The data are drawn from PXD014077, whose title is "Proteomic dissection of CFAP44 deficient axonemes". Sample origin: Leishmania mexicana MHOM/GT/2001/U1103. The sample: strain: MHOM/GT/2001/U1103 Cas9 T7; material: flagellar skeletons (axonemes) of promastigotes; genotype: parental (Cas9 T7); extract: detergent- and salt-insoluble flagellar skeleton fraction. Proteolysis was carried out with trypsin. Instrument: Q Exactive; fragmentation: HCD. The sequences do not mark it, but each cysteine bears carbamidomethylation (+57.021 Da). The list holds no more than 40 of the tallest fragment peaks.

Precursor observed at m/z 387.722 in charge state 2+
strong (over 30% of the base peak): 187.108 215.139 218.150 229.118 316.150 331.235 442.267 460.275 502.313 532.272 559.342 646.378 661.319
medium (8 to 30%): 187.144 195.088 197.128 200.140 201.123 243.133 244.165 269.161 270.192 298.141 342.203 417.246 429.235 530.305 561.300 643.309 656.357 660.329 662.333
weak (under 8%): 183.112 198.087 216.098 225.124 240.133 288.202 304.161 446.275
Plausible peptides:
  GASVELAK (confidence 99%)
Chemical formula: C33H59N9O12; Monoisotopic mass: 773.4283 Da; Backbone bonds with an ion: 5 of 7; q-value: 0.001; Measured neutral mass: 773.429 Da
Matched peaks: 198.087 (b3-H2O), 200.140 (y2-H2O), 201.123 (y2-NH3), 216.098 (b3), 218.150 (y2), 298.141 (int(SVE-H2O)), 316.150 (int(SVE)), 331.235 (y3), 342.203 (int(VEL)), 429.235 (int(SVEL)), 442.267 (y4-H2O), 460.275 (y4), 559.342 (y5), 646.378 (y6)